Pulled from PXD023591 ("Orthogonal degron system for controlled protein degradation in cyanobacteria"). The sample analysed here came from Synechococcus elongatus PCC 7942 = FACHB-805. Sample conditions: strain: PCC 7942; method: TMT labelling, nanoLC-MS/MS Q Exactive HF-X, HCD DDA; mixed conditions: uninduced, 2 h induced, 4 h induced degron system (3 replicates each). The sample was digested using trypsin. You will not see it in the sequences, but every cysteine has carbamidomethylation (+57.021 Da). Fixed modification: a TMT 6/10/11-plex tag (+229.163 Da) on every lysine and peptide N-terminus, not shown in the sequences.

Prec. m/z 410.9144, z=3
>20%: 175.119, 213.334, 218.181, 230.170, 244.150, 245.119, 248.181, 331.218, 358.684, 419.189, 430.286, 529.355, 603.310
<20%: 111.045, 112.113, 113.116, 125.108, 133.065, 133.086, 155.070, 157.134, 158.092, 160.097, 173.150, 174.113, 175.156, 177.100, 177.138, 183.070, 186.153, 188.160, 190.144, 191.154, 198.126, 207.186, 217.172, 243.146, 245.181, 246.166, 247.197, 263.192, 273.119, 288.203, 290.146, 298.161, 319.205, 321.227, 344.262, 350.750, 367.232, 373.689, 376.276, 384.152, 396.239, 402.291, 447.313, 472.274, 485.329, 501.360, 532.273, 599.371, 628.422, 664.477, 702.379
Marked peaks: y1 175.119; y2 290.146; y3 419.189; y4 532.273; y5 603.310; y6 702.379; b1 331.218; b2 430.286; b3 529.355; b4 628.422; y1-NH3 158.092; y2-NH3 273.119; a2 402.291; a3 501.360; whole tag 230.170
Top hit: TVVVAIEDR, probability 99%
Modified residues: only the fixed ones | Chemical formula: C51[13C]4H96N13[15N]O17 | Calculated monoisotopic mass: 1229.7182 Da | Precursor mass error: +2.5 ppm | Share of listed intensity explained: 44% | Bonds covered: 8 of 8 | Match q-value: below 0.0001 | Observed mass: 1229.721 Da | Order not fixed by the main ion series: none